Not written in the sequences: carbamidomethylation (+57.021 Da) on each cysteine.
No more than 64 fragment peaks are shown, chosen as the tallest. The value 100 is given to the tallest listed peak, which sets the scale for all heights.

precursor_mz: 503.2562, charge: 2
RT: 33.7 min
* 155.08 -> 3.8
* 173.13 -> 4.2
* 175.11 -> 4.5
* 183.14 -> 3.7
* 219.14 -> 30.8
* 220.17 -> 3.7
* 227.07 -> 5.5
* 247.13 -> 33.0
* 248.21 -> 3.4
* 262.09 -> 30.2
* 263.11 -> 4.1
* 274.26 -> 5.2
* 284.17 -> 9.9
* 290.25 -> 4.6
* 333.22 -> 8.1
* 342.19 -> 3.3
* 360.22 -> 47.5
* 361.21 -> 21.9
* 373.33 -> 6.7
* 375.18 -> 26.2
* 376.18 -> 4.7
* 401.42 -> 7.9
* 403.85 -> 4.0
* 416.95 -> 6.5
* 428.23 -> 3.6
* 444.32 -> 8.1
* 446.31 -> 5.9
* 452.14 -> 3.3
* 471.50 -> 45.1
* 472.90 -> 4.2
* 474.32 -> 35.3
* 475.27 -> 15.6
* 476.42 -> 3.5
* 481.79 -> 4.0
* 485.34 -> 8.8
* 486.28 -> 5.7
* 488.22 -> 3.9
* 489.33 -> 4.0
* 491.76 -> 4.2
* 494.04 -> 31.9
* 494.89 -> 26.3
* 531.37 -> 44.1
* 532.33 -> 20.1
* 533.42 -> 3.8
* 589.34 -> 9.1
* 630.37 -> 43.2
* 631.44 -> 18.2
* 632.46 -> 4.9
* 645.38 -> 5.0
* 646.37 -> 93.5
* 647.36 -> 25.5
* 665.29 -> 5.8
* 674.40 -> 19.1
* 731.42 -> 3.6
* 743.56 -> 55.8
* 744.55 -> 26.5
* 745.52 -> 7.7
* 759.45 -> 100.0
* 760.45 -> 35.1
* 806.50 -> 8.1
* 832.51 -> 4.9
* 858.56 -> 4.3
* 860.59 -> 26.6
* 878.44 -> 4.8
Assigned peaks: {"175.11": "y1", "290.25": "y2", "361.21": "y3", "474.32": "y4", "589.34": "y5", "646.37": "y6", "759.45": "y7", "858.56": "y8", "247.13": "b2", "360.22": "b3", "532.33": "b5", "645.38": "b6", "342.19": "b3-H2O", "219.14": "a2", "494.04": "parent-H2O++", "533.42": "b5 isotope", "647.36": "y6 isotope", "760.45": "y7 isotope"}
Top candidate: M[Oxidation]VLGDIADR
Match probability: 99%
Formula: C41H72N12O15S; Theoretical neutral mass: 1004.4961 Da; Bond coverage: 8 of 8; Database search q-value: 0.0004; Measured neutral mass: 1004.498 Da; Order taken from the database: none

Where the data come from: Conditions of this sample: run type: standard; material: synthetic tryptic peptide pool. The spectra come from Orbitrap Fusion ETD, and fragmentation was by CID. Fragment m/z values are accurate only to about 0.5. These are synthetic peptides, not a digest.